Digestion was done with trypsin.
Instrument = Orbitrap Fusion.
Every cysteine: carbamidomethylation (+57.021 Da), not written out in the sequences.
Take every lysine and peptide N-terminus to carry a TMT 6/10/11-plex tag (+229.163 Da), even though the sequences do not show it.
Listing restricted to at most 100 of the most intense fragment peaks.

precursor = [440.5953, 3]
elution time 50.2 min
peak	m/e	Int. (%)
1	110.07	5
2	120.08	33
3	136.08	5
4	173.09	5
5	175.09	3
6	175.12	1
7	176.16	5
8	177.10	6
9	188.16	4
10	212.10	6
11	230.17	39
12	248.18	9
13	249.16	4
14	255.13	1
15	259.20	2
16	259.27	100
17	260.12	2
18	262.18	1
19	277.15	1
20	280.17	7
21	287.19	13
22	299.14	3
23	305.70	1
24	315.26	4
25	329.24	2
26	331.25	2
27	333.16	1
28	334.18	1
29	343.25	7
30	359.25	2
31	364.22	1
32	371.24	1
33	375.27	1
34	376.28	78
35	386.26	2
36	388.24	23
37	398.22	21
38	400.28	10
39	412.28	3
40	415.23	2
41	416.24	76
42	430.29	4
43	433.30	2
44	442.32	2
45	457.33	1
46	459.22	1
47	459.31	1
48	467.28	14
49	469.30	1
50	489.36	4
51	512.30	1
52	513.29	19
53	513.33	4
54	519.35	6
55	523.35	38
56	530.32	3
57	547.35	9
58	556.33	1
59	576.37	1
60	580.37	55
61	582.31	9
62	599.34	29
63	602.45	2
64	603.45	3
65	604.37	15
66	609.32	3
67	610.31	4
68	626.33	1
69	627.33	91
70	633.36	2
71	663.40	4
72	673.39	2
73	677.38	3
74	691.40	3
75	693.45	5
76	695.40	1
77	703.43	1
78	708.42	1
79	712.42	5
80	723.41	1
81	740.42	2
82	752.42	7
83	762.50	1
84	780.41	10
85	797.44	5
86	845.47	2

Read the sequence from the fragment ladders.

Precursor neutral mass is 1318.764 Da (m/z 440.5953, charge state 3+).

Reading the y ions from the C-terminus, with water plus a proton (19.018) as the start:
y1 376.28: +357.26 = K(+229.16)
y2 523.35: +147.07 = F
y3 580.37: +57.02 = G
y4 693.45: +113.08 = L/I
Remaining mass between the last y ion and MH+: 626.32 = residues not identified by this step

Reading the b ions from the N-terminus, with a proton (1.007) as the start:
b1 287.19: +286.18 = G with the terminal +229.16
b2 416.24: +129.05 = E
b3 513.29: +97.05 = P
b4 627.33: +114.04 = N
b5 740.42: +113.09 = L/I
b6 797.44: +57.02 = G
Difference between MH+ less water and the last b ion: 504.32 = possibly F + K(+229.16) (order not shown)

Assigned peptide GEPNLGFK, theoretical mass 1318.765 Da. Note that the steps do not separate L from I.

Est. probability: 0.99
Interpreted peaks: 376.28 is y1; 523.35 is y2; 262.18 is y2++; 580.37 is y3; 693.45 is y4; 287.19 is b1; 416.24 is b2; 513.29 is b3; 627.33 is b4; 740.42 is b5; 797.44 is b6; 359.25 is y1-NH3; 398.22 is b2-H2O; 609.32 is b4-H2O; 610.31 is b4-NH3; 780.41 is b6-NH3; 259.20 is a1; 388.24 is a2; 599.34 is a4; 712.42 is a5; 212.10 is int(PN); 120.08 is imm F; 230.17 is cleaved tag